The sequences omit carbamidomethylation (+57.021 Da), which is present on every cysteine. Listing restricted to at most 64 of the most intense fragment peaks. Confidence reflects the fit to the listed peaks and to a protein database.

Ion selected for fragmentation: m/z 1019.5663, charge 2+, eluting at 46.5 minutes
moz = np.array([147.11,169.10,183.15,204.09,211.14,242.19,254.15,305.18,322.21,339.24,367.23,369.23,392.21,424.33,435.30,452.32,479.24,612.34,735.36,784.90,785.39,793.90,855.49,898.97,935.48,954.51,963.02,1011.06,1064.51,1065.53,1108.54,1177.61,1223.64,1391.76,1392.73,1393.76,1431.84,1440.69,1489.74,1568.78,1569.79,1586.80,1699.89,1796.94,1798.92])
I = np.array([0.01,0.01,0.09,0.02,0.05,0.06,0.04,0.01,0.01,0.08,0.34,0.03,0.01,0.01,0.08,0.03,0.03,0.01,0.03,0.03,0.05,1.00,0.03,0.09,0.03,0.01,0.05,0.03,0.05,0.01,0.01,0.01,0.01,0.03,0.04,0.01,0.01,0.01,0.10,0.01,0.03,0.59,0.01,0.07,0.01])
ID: IKPIPPNTIESIQQSSSAK
How sure: 99%
Mass error: +3.6 ppm; Share of listed intensity explained: 79%
Fragment assignments:
m/z 793.90: y15++
m/z 1586.80: y15+
m/z 1489.74: y14+
m/z 898.97: y17++
m/z 183.15: int. PI-CO
m/z 339.24: b3+
m/z 435.30: b4-NH3+
m/z 1796.94: y17+
m/z 242.19: b2+
m/z 963.02: y18++
m/z 211.14: int. PI
m/z 785.39: y15-NH3++
m/z 452.32: b4+
m/z 735.36: y7+
m/z 935.48: y9+
m/z 784.90: y15-H2O++
m/z 479.24: y5+
m/z 1569.79: y15-NH3+
m/z 1699.89: y16+
m/z 1568.78: y15-H2O+
m/z 322.21: b3-NH3+
m/z 147.11: y1+
m/z 1177.61: y11+
m/z 392.21: y4+
m/z 424.33: a4+
m/z 305.18: y3+
m/z 954.51: y18-NH3++

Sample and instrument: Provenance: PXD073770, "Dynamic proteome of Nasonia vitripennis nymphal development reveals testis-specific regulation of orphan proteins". The sample was prepared from Nasonia vitripennis. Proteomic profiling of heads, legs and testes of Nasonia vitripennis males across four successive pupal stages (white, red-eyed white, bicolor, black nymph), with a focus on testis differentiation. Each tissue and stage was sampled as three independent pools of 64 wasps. Digestion: trypsin. MS instrument: Q Exactive HF.